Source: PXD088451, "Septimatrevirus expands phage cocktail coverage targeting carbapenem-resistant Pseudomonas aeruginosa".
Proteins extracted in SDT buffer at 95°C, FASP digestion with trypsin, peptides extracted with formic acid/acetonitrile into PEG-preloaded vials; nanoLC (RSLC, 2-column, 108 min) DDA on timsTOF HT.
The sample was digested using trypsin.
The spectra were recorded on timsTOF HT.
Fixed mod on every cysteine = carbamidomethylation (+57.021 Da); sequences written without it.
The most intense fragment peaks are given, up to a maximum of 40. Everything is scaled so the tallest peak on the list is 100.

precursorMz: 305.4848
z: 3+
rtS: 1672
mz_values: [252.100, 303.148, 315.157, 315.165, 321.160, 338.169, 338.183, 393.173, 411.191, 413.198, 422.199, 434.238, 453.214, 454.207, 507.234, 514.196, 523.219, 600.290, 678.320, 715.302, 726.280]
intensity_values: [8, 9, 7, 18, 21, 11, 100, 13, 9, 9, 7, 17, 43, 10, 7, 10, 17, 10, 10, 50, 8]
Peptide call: AKDFDYR (prob. 99%)
PTMs: none
Chemical formula: C41H59N11O13
Theoretical neutral mass: 913.4294 Da
Mass error: +3.5 ppm
Cleavages seen: 5 of 6
Protein: Tail fiber protein (A0A6M4B7C7)
Protein positions: 431-437
Observed mass: 913.433 Da
Residues the ladder does not order: Y6-R7
Explained peaks:
b3	315.165
y2-NH3	321.160
y2	338.183
y6-H2O(2+)	413.198
y6(2+)	422.199
y3	453.214
y4	600.290
y5	715.302